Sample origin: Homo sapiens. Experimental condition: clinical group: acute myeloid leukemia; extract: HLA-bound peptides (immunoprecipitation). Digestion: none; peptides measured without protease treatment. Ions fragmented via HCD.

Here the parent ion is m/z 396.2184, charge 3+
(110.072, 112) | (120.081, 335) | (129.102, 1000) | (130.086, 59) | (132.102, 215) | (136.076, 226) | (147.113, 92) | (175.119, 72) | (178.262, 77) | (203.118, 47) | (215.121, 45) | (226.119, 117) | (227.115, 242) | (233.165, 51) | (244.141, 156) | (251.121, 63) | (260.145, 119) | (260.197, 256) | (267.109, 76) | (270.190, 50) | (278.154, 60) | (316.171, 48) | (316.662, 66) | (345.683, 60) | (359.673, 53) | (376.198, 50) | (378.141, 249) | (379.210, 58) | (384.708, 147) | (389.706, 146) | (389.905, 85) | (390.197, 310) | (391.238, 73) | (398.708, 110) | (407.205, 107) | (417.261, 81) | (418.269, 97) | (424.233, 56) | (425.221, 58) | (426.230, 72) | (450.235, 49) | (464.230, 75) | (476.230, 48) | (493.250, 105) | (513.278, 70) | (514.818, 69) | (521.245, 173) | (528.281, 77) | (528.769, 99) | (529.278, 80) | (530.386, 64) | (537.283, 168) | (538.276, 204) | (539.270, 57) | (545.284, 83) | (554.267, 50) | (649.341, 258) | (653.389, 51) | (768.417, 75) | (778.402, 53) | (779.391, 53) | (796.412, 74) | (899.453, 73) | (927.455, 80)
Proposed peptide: SRYNKFMKI
P(correct): 99%
PTMs: none
Theoretical neutral mass: 1185.6328 Da
Share of listed intensity explained: 47%
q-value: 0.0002
Protein match: Bifunctional 3'-5' exonuclease/ATP-dependent helicase WRN (WRN, Q14191)
Protein positions: 1032-1040
Taxon: Homo sapiens
Order not shown by the fragments: S1-R2
Assignments:
- y1, 132.102
- y2, 260.197
- y3, 391.238
- b2, 244.141
- b3, 407.205
- b4, 521.245
- b5, 649.341
- b6, 796.412
- b6 2+, 398.708
- b7, 927.455
- b7 2+, 464.230
- b8 2+, 528.281
- b2-NH3, 227.115
- b5-H2O 2+, 316.171
- b5-NH3 2+, 316.662
- b6-H2O, 778.402
- b6-NH3, 779.391
- b6-H2O 2+, 389.706
- b6-NH3 2+, 390.197
- a3, 379.210
- a4, 493.250
- a6, 768.417
- a7, 899.453
- internal-MK, 260.145
- imm. F, 120.081
- imm. Y, 136.076